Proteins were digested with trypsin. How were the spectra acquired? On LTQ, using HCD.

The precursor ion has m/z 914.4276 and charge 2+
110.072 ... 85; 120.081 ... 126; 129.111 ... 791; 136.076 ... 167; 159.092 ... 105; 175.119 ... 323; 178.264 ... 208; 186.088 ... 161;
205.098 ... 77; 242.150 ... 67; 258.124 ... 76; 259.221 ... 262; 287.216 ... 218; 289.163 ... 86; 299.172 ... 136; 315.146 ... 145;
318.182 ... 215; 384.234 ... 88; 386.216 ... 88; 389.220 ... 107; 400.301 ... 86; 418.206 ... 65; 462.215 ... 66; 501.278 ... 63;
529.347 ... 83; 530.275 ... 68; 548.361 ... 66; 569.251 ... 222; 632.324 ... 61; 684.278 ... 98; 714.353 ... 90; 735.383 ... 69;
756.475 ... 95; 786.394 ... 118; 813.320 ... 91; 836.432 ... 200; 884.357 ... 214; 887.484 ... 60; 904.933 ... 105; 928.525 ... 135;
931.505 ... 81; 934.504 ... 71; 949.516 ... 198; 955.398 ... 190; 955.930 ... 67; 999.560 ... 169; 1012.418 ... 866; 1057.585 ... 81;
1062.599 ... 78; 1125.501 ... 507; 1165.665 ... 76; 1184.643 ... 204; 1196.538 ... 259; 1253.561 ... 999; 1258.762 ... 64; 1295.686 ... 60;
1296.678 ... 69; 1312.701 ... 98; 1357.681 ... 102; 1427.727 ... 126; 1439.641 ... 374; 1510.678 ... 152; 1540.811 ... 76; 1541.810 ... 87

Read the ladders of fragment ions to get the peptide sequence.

Precursor m/z = 914.4276, charge = 2+, neutral mass = 1826.841 Da.

Reading from the C-terminal end, the y series starts at water plus a proton (19.018):
y1 175.119: +156.101 = R
y? 569.251: +394.132 = an unread stretch
y? 684.278: +115.027 = D
y? 813.320: +129.042 = E
y? 884.357: +71.037 = A
y? 955.398: +71.041 = A
y? 1012.418: +57.020 = G
y? 1125.501: +113.083 = L/I
y? 1196.538: +71.037 = A
y? 1253.561: +57.023 = G
y? 1439.641: +186.080 = W
y? 1510.678: +71.037 = A
How far from the last y ion to MH+? 317.17 = an unread stretch

b series (read from the N-terminus; start 1.007, a proton):
b2 205.098: +204.091 = a gap that fits F + G (order open)
b3 318.182: +113.084 = L/I
b4 389.220: +71.038 = A
b6 632.324: +243.104 = a gap that fits D + K, or D + Q, or E + N, or G + W (order open)

From these steps alone: [204.091]LAWGALGAAED[394.132]R. Leu and Ile weigh the same, so both are written L.

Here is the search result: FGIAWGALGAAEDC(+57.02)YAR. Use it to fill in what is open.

204.091 Da is FG, whose residues add up to 204.090.
394.132 Da is C(+57.02)YA, whose residues add up to 394.131.
Calculated mass 1826.841 Da; observed 1826.841 Da.

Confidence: near certain
Labelled peaks:
1253.56  y12
1012.42  y9
1125.50  y10
1439.64  y13
175.12  y1
1196.54  y11
569.25  y4
318.18  b3
884.36  y7
955.40  y8
136.08  immonium Y
1510.68  y14
315.15  internal AWG
299.17  internal GALG
120.08  immonium F
389.22  b4
159.09  immonium W
684.28  y5
813.32  y6
205.10  b2
258.12  internal AW
242.15  internal GIA
632.32  b6